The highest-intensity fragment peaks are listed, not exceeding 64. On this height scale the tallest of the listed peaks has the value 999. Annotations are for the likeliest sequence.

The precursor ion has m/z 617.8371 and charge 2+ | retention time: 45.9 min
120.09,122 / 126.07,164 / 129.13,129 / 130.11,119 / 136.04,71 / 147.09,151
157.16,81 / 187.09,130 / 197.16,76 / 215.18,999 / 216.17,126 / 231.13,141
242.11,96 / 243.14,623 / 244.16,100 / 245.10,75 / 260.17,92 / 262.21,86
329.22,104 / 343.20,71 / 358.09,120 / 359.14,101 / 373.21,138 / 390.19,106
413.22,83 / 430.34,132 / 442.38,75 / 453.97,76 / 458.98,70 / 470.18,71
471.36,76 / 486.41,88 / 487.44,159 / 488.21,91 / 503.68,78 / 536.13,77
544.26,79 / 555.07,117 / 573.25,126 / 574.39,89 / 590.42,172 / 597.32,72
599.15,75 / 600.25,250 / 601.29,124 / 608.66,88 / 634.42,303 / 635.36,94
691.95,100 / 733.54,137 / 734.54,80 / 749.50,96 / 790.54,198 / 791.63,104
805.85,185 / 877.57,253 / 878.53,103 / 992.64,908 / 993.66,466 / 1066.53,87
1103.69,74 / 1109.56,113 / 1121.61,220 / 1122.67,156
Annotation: 147.09 (y1); 260.17 (y2); 373.21 (y3); 487.44 (y4); 634.42 (y5); 733.54 (y6); 790.54 (y7); 877.57 (y8); 992.64 (y9); 1121.61 (y10); 243.14 (b2); 358.09 (b3); 129.13 (y1-H2O); 242.11 (y2-H2O); 470.18 (y4-NH3); 1103.69 (y10-H2O); 215.18 (a2); 120.09 (imm F); 635.36 (y5+i); 734.54 (y6+i); 791.63 (y7+i); 878.53 (y8+i); 993.66 (y9+i); 1122.67 (y10+i)
Peptide matches:
#1 LEDSGVFNILK [99%]
PTMs: none
Molecular formula: C56H91N13O18
Error: -0.7 ppm
Matched intensity: 58%
From protein: Flagellar hook-length control protein-like C-terminal domain-containing protein (Ccel_0718, B8I7U0)
Protein positions: 529-539
Protein's organism: Ruminiclostridium cellulolyticum

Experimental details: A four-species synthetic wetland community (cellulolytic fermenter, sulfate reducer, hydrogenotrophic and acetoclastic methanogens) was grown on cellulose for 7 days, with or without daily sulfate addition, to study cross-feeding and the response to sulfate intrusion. The sample: organism: Ruminiclostridium cellulolyticum + Desulfovibrio vulgaris + Methanospirillum hungatei + Methanosaeta concilii; strain: H10 + Hildenborough + JF-1 + GP6; material: cells (quad-culture cell pellet); medium: modified VM medium with 10 g/L cellulose. Proteolytic enzyme: trypsin. Acquisition details: instrument LTQ Orbitrap Elite, fragmentation HCD. The fragment scans are low resolution (about ±0.5 m/z).